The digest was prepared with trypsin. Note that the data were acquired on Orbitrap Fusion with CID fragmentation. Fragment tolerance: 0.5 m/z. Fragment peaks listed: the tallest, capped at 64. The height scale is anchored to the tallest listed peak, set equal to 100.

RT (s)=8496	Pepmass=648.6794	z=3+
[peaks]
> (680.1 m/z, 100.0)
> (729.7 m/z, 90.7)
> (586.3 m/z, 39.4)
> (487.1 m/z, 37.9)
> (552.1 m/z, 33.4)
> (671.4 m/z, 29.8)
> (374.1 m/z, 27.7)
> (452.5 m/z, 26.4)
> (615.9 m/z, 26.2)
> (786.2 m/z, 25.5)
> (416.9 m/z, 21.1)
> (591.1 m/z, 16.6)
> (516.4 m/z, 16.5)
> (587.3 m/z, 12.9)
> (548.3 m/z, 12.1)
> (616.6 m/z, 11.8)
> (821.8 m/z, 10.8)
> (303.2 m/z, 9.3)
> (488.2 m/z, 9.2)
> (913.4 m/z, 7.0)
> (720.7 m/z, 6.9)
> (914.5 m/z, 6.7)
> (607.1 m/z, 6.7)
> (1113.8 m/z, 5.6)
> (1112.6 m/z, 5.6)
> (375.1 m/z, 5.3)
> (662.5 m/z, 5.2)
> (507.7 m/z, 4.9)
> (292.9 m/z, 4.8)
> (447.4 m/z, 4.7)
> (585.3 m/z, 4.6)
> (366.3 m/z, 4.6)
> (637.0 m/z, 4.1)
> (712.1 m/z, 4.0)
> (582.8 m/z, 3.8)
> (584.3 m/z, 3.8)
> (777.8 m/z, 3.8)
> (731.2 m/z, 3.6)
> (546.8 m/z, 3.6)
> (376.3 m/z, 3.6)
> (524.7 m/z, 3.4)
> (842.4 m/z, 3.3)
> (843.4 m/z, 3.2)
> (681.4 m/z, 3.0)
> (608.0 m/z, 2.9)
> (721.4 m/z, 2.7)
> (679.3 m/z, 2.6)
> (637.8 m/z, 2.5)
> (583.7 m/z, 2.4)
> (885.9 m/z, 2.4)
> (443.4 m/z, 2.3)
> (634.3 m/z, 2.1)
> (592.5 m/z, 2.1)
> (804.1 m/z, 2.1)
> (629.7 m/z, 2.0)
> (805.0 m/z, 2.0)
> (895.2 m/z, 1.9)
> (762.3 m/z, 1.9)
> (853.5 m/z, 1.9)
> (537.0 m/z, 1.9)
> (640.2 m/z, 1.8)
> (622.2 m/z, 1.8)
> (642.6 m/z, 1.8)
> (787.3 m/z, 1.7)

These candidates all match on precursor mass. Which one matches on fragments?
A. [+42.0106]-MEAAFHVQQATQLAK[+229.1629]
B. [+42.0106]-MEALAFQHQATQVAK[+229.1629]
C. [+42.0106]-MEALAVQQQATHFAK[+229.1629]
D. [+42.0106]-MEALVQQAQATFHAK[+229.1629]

Best fit: D
How many b and y ions does each candidate match? 10 for A, 12 for B, 16 for C and 23 for D.

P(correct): 0.99
Ion assignments: [(303.2, "b(2)"), (374.1, "b(3)"), (375.1, "b(3) 13C"), (416.9, "y(5)++"), (447.4, "y(2)"), (452.5, "y(6)++"), (487.1, "b(4)"), (488.2, "b(4) 13C"), (516.4, "y(7)++"), (552.1, "y(8)++"), (584.3, "y(3)"), (586.3, "b(5)"), (587.3, "b(5) 13C"), (591.1, "y(14)+++"), (615.9, "y(9)++"), (680.1, "y(10)++"), (729.7, "y(11)++"), (786.2, "y(12)++"), (821.8, "y(13)++"), (842.4, "b(7)"), (885.9, "y(14)++"), (913.4, "b(8)"), (1112.6, "b(10)")]